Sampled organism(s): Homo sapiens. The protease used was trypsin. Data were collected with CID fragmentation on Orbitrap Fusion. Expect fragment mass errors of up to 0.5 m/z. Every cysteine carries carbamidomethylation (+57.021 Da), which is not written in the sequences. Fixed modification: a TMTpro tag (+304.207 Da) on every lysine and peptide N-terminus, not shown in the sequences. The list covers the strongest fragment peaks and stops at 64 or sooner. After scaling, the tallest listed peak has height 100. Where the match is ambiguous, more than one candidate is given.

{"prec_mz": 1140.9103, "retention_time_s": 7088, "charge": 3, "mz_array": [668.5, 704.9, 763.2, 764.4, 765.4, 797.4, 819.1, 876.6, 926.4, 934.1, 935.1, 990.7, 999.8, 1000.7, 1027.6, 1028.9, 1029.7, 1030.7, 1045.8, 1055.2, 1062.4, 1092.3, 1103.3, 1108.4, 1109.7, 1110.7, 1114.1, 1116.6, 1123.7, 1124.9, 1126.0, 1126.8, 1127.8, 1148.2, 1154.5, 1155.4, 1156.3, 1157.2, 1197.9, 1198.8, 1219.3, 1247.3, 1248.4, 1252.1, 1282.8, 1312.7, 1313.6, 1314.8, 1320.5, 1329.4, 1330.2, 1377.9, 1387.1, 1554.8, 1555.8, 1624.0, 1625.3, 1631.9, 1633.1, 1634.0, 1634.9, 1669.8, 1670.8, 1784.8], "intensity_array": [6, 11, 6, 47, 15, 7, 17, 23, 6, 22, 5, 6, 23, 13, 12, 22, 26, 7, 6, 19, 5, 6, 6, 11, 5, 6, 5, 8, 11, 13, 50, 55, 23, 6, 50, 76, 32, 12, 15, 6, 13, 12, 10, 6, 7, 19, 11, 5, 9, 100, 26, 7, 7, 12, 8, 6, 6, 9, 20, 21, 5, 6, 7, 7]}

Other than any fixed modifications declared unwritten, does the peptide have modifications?
No modifications to list.

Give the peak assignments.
{"668.5": "y3 +CGK", "797.4": "y4 +E", "926.4": "y5 +E", "1027.6": "y6 +T", "1126.8": "y7 +V", "1312.7": "y9 +GE", "1554.8": "y11 +LE", "1669.8": "y12 +D", "1784.8": "y13 +D", "1329.4": "y18^2", "1387.1": "y19^2 +D", "764.4": "b4", "704.9": "b7^2 +PKD", "819.1": "b9^2 +ID", "876.6": "b10^2 +D", "934.1": "b11^2 +D", "990.7": "b12^2 +L", "1055.2": "b13^2 +E", "1148.2": "b15^2 +GE", "1197.9": "b16^2 +V", "1109.7": "y7-NH3", "1320.5": "y18-H2O^2", "765.4": "b4 13C", "1127.8": "y7 13C", "1313.6": "y9 13C", "1555.8": "y11 13C", "1670.8": "y12 13C"}

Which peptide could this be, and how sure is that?
NMVDPKDIDDDLEGEVTEECGK, high, 99%

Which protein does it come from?
Poly(U)-binding-splicing factor PUF60 (PUF60, Q9UHX1), residues 468 to 489.

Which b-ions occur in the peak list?
b4, b7, b9, b10, b11, b12, b13, b15 and b16.

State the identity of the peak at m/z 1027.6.
The m/z 1027.6 peak is y6, meaning the last 6 residues (TEECGK), charge 1+.